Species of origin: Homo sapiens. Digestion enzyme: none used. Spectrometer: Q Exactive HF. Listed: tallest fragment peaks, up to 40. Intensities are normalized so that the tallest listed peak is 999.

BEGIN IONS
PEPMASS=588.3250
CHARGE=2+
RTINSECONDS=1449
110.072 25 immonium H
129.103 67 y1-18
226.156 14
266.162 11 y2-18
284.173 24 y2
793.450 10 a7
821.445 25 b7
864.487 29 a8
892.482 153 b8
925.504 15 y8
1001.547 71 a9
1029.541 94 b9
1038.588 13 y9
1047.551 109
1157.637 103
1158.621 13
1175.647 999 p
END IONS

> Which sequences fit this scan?
HIRGPPYAHK (prob. 99%)

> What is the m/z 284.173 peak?
mz=284.173; ion=y2; description=the last 2 residues (HK), charge 1+

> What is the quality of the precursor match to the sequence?
Theoretical m/z 588.3253; mass error -0.4 ppm.

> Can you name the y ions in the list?
y2, y8 and y9.

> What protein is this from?
Dolichyl-diphosphooligosaccharide--protein glycosyltransferase subunit MAGT1 (MAGT1, Q9H0U3), residues 238 to 247; the same sequence is also encoded elsewhere (other genes: 1).